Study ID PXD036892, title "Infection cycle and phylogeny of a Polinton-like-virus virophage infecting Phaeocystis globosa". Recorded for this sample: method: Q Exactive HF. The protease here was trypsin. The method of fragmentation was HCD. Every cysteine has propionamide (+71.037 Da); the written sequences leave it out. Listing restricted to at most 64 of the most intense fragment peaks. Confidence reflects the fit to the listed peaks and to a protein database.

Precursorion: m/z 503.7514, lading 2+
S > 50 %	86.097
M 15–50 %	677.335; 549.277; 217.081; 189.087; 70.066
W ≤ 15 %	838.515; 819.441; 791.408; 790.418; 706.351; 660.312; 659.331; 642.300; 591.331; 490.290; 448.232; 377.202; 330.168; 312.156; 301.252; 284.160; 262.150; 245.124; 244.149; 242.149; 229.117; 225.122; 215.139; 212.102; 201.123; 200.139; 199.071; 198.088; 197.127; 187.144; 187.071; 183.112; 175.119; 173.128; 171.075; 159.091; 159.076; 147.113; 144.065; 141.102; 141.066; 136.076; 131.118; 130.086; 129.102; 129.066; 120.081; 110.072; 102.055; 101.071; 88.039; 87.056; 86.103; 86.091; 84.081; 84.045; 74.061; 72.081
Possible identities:
1. DTIQTWSR (99%)
Chemical formula: C43H67N13O15
Bonds covered: 6 of 7
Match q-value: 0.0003
Order not shown by the fragments: D1-T2
Ion assignments: imm(T) at 74.061; imm(Q-NH3) at 84.045; imm(L/I) at 86.097; a1 at 88.039; imm(Q) at 101.071; imm(W) at 159.091; y1 at 175.119; int. TI-CO at 187.144; a2 at 189.087; int. TI-H2O at 197.127; b2-H2O at 199.071; int. TI at 215.139; b2 at 217.081; int. IQ at 242.149; y2-NH3 at 245.124; y2 at 262.150; b3-H2O at 312.156; b3 at 330.168; y3 at 448.232; y4 at 549.277; y5-H2O at 659.331; y5-NH3 at 660.312; y5 at 677.335; y6 at 790.418